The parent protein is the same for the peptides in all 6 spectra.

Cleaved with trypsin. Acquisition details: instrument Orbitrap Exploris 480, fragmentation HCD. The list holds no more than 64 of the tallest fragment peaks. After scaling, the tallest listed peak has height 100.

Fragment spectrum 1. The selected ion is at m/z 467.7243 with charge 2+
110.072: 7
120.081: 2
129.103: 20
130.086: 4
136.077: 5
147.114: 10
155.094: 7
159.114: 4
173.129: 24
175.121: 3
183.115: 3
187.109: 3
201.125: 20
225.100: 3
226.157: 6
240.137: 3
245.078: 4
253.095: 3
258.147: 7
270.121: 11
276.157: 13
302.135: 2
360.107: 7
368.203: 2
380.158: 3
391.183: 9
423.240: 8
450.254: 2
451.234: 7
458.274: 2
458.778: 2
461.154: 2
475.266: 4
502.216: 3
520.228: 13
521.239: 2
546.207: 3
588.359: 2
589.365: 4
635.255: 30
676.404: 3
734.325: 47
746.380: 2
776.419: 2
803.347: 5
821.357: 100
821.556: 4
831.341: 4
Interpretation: ISVDEDEK (high, 99%)
Ions assigned: y1-H2O = 129.103; y1-NH3 = 130.086; y1 = 147.114; int SV-CO = 159.114; a2 = 173.129; b2-H2O = 183.115; int SV = 187.109; b2 = 201.125; int DE = 245.078; y2-H2O = 258.147; y2 = 276.157; int SVD = 302.135; int DED = 360.107; y3 = 391.183; y4-H2O = 502.216; y4 = 520.228; y5 = 635.255; y6 = 734.325; y7-H2O = 803.347; y7 = 821.357

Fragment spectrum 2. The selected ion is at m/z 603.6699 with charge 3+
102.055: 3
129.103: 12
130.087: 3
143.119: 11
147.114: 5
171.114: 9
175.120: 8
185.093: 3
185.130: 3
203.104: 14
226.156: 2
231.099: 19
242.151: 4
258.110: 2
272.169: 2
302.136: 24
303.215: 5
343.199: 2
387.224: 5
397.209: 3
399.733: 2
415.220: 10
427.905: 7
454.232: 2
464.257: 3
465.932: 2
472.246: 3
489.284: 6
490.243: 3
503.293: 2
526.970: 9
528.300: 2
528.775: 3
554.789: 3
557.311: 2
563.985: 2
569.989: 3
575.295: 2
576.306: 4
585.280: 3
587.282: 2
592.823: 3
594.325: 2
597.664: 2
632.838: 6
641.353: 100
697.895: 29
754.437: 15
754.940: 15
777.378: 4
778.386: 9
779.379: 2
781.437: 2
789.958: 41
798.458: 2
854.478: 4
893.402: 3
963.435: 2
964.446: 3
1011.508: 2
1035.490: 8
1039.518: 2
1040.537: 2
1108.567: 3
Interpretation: TEALLPKEEQIPRER (high, 99%)
Ions assigned: E immonium = 102.055; y1 = 175.120; int AL = 185.130; a2 = 203.104; int PK = 226.156; b2 = 231.099; int QI = 242.151; int EQ = 258.110; b3 = 302.136; a4 = 387.224; b4-H2O = 397.209; y6++ = 399.733; b4 = 415.220; y7++ = 464.257; y12+++ = 503.293; y13+++ = 526.970; b5 = 528.300; y8++ = 528.775; y4 = 557.311; y14+++ = 569.989; y9++ = 592.823; prec-H2O+++ = 597.664; y10-NH3++ = 632.838; y10++ = 641.353; y11++ = 697.895; y12++ = 754.437; y12++ isotope = 754.940; y6-NH3 = 781.437; y13++ = 789.958; y6 = 798.458; y14++ = 854.478; y8-NH3 = 1039.518

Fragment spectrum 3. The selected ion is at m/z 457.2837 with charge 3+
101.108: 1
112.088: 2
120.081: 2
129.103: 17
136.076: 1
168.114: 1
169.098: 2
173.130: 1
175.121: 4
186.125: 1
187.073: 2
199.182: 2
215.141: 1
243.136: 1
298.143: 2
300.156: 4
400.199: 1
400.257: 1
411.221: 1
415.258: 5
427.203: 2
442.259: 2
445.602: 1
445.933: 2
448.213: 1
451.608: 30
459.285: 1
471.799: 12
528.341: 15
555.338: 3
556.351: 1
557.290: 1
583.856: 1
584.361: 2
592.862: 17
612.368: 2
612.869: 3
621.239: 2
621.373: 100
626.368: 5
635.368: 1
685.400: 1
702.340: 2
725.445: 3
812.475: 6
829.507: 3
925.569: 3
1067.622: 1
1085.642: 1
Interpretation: KGEIISGIIQRR (high, 99%)
Ions assigned: a1 = 101.108; R-NH3 immonium = 112.088; b2-H2O = 168.114; b2-NH3 = 169.098; y1 = 175.121; b2 = 186.125; int GE = 187.073; int EI-CO = 215.141; int EI = 243.136; b3-NH3 = 298.143; int GEI = 300.156; b4-NH3 = 411.221; y7++ = 415.258; y3-NH3 = 442.259; prec-NH3+++ = 451.608; y3 = 459.285; y8++ = 471.799; y9++ = 528.341; y4-NH3 = 555.338; y10-H2O++ = 583.856; y10-H2O++ isotope = 584.361; y10++ = 592.862; y11-H2O++ = 612.368; y11-NH3++ = 612.869; y11++ = 621.373; b7 = 685.400; y6-NH3 = 725.445; y7-NH3 = 812.475; y7 = 829.507; y8-NH3 = 925.569

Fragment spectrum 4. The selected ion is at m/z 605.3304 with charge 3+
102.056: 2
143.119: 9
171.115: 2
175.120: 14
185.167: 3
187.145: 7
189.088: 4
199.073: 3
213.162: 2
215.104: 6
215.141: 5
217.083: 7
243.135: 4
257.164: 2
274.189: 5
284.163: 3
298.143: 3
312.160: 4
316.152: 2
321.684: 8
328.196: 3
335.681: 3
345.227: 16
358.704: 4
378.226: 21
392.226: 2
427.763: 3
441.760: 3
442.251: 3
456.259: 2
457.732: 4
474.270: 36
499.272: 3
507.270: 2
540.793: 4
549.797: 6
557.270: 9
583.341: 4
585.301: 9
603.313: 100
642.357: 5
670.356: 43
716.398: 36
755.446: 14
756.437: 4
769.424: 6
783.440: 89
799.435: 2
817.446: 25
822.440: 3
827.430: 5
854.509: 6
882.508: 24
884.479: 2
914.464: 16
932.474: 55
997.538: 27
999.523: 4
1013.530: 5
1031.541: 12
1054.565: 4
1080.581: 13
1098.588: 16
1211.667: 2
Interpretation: GIDRDLLVDTLEEAVR (high, 99%)
Ions assigned: E immonium = 102.056; a2 = 143.119; b2 = 171.115; y1 = 175.120; int LV-CO = 185.167; int TL-CO = 187.145; int DT-CO = 189.088; int DT-H2O = 199.073; int LV = 213.162; int VD = 215.104; int TL = 215.141; int DT = 217.083; int LE = 243.135; y2-NH3 = 257.164; y2 = 274.189; int VDT-H2O = 298.143; int VDT = 316.152; y3-NH3 = 328.196; b6++ = 335.681; y3 = 345.227; y6++ = 358.704; b7++ = 392.226; b8++ = 441.760; y4-H2O = 456.259; y8-H2O++ = 457.732; y4 = 474.270; b9++ = 499.272; y9-H2O++ = 507.270; b10-H2O++ = 540.793; b10++ = 549.797; b5 = 557.270; y5-H2O = 585.301; y5 = 603.313; a6 = 642.357; b6 = 670.356; y6 = 716.398; a7 = 755.446; b7 = 783.440; y7-H2O = 799.435; y7 = 817.446; y14++ = 822.440; a8 = 854.509; b8 = 882.508; y8-H2O = 914.464; y8 = 932.474; b9 = 997.538; y9-H2O = 1013.530; y9 = 1031.541; b10-H2O = 1080.581; b10 = 1098.588; b11 = 1211.667

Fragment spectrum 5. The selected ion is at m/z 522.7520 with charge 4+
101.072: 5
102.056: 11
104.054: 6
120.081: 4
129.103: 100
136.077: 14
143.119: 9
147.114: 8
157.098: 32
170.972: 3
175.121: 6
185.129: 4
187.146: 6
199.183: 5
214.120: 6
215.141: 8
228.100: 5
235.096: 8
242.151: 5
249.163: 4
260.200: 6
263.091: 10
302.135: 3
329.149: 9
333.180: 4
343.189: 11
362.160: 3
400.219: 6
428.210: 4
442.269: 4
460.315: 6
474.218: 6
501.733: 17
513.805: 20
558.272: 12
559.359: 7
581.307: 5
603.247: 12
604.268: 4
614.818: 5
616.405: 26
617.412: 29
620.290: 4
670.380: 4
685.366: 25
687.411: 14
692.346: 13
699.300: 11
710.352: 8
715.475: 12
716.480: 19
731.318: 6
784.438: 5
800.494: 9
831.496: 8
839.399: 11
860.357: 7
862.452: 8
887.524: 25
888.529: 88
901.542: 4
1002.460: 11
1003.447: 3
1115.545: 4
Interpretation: MRDAEQEIIYEEYKDR (high, 99%)
Ions assigned: Q immonium = 101.072; E immonium = 102.056; M immonium = 104.054; Y immonium = 136.077; y1 = 175.121; b5++ = 302.135; b4 = 474.218; y7++ = 501.733; y8++ = 558.272; y4 = 581.307; b5 = 603.247; y9++ = 614.818; y5-H2O = 692.346; y5 = 710.352; b6 = 731.318; y6 = 839.399; b7 = 860.357; y7 = 1002.460; y8 = 1115.545
Further peaks fit a co-eluting peptide: GVGDVGVTVLK/2 at m/z 522.31, with y1 = 147.114; b2 = 157.098; b3 = 214.120; y2 = 260.200; b4 = 329.149; y4 = 460.315; y6 = 616.405; y7 = 715.475; y9 = 887.524

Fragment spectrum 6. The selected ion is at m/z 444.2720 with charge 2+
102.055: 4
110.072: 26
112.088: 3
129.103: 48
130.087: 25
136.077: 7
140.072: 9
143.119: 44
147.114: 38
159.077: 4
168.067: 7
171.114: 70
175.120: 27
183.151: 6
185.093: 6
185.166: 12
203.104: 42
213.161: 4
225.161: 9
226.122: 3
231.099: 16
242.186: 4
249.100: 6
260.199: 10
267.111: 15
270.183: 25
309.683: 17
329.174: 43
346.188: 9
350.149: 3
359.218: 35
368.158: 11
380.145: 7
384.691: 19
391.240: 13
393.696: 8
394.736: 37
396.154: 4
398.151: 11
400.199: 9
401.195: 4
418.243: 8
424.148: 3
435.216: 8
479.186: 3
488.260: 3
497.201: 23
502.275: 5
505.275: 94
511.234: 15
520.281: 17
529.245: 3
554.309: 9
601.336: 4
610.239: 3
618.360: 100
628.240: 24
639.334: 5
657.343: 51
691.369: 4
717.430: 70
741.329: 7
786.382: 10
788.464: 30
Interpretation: VAVISKDR (high, 99%)
Ions assigned: R-NH3 immonium = 112.088; a2 = 143.119; b2 = 171.114; y1 = 175.120; int VI-CO = 185.166; int VI = 213.161; a3 = 242.186; b3 = 270.183; y5++ = 309.683; y6++ = 359.218; y7++ = 394.736; y3 = 418.243; y4 = 505.275; y5-NH3 = 601.336; y5 = 618.360; y6 = 717.430; y7 = 788.464
Further peaks fit a co-eluting peptide: TEHEMLK/2 at m/z 444.22, with y1 = 147.114; b2 = 231.099; y2 = 260.199; b3 = 368.158; y3 = 391.240; b4 = 497.201; y4 = 520.281; b5 = 628.240; y5 = 657.343; b6 = 741.329; y6 = 786.382

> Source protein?
Transcription termination/antitermination protein NusA (nusA, A0A4P6HLR2, Solidesulfovibrio carbinolicus).

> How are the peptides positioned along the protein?
GIDRDLLVDTLEEAVR (16-31), MRDAEQEIIYEEYKDR (119-134), KGEIISGIIQRR (135-146), TEALLPKEEQIPRER (158-172), VAVISKDR (236-243), ISVDEDEK (296-303).

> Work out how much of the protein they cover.
That is 75 of 471 residues, so 16%.